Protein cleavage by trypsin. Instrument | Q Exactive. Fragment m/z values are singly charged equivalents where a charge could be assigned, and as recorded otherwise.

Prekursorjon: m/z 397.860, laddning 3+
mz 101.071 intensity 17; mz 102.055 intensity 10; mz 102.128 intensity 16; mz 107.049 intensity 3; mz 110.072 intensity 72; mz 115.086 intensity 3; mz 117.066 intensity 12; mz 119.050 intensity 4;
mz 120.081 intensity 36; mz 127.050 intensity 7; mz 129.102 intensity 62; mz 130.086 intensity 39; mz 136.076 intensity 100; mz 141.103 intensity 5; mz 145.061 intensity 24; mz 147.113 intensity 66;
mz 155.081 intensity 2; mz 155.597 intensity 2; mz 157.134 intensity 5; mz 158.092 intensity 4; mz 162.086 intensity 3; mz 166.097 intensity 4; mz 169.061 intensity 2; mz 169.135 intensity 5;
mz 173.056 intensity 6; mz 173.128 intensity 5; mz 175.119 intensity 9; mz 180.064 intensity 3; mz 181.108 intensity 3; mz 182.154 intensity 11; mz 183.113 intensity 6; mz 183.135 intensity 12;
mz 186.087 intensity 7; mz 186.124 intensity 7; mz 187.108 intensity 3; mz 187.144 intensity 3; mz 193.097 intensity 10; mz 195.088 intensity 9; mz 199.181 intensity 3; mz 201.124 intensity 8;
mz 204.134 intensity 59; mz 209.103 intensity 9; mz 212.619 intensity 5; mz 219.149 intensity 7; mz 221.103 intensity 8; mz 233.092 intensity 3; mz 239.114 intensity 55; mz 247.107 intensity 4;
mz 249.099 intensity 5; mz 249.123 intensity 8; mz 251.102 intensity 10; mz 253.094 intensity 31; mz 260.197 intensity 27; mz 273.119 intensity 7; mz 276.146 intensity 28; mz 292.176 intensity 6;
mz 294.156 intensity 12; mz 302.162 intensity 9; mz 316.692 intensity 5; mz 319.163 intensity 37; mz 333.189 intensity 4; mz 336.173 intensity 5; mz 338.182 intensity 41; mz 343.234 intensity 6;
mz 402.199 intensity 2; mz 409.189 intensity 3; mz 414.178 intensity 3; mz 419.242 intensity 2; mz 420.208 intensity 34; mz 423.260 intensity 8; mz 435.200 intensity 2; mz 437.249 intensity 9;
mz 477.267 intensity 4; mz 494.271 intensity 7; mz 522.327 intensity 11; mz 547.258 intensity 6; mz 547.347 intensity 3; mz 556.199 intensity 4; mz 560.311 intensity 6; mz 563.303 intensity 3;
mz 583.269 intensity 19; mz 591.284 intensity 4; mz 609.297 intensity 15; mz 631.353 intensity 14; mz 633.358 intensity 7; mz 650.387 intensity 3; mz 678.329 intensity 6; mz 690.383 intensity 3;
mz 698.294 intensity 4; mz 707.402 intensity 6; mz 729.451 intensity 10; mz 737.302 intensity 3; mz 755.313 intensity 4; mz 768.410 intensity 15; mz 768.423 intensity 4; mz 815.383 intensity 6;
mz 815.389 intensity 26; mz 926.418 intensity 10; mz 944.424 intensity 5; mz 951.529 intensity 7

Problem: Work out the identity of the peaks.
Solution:
110.072	Imm-H
129.102	y1-H2O
130.086	y1-NH3
136.076	Imm-Y
145.061	int(GD-CO)
147.113	y1
173.056	int(GD)
173.128	int(TV-CO)
183.113	int(TV-H2O)
186.124	y2-H2O
187.108	y2-NH3
201.124	int(TV)
204.134	y2
221.103	b2-H2O
239.114	b2
319.163	y3
338.182	b3
402.199	y4-H2O
419.242	b4-H2O
420.208	y4
437.249	b4
494.271	b5
583.269	y5
591.284	b6-H2O
609.297	b6
698.294	y6
737.302	y7-H2O
755.313	y7

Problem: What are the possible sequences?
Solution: HTVVGDYTDGK, almost certain, 99%

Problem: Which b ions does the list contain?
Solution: b2, b3, b4, b5 and b6.

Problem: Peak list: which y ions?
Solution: y1, y2, y3, y4, y5, y6 and y7.

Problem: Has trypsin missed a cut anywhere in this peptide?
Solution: None were missed.